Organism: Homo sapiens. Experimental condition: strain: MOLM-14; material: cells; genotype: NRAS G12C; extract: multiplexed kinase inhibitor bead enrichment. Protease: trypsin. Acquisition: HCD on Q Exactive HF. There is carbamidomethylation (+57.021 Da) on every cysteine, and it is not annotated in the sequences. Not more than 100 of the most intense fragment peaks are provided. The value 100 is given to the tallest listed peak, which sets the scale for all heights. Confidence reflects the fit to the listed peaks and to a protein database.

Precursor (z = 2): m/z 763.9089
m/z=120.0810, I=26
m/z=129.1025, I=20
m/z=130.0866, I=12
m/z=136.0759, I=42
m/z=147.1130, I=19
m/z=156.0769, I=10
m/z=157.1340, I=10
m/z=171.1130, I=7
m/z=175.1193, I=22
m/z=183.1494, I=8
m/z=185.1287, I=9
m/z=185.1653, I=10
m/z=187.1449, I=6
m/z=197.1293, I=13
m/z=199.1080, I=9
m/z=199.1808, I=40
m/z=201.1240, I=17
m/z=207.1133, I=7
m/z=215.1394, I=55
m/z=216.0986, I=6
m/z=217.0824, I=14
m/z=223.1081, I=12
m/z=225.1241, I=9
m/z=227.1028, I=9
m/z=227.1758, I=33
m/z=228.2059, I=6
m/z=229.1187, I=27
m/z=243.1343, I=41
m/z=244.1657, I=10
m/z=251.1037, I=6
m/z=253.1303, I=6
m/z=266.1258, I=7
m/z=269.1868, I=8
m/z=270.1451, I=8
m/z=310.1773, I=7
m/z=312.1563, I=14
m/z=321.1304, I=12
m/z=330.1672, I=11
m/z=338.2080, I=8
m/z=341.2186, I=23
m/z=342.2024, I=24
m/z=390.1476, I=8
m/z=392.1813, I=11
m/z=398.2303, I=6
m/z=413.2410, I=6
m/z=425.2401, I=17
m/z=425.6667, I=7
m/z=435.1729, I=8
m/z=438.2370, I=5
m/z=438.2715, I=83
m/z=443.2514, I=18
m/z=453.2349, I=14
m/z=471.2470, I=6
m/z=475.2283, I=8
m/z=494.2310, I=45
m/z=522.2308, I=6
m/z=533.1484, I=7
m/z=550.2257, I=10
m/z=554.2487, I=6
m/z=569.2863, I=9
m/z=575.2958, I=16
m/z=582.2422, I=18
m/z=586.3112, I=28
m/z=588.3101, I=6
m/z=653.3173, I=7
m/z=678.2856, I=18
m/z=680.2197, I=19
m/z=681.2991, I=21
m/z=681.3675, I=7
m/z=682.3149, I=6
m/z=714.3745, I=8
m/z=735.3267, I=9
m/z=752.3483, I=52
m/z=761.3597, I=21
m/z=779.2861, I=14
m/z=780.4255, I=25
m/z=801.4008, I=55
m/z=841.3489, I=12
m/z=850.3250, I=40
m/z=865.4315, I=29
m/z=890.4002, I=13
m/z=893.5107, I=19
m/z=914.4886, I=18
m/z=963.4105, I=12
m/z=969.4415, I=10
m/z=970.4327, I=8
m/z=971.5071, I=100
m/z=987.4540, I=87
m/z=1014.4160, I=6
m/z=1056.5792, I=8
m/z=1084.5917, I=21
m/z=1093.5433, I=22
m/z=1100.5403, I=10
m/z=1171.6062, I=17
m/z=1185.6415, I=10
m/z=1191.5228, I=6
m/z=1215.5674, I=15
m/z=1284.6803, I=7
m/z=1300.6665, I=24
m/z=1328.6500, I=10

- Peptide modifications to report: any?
  No modification to report.

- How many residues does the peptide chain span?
  13 residues long.

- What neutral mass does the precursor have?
  From (m/z − 1.00728) × 2 we get 1525.803 Da.

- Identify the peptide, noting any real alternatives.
  ELLDYIVNEPPPK (firm, 99%)

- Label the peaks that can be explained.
  129.1025 [y1-H2O]; 130.0866 [y1-NH3]; 136.0759 [imm Y]; 147.1130 [y1]; 215.1394 [a2]; 225.1241 [b2-H2O]; 243.1343 [b2]; 244.1657 [y2]; 338.2080 [b3-H2O]; 341.2186 [y3]; 342.2024 [int(LLD)]; 392.1813 [int(LDY)]; 438.2715 [y4]; 443.2514 [a4]; 453.2349 [b4-H2O]; 471.2470 [b4]; 780.4255 [y7]; 893.5107 [y8]; 1056.5792 [y9]; 1171.6062 [y10]; 1284.6803 [y11]

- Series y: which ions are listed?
  y1, y2, y3, y4, y7, y8, y9, y10 and y11.

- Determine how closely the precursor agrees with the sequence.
  Calculation gives m/z 763.9087, hence an error of +0.3 ppm.

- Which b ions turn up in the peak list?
  b2 and b4.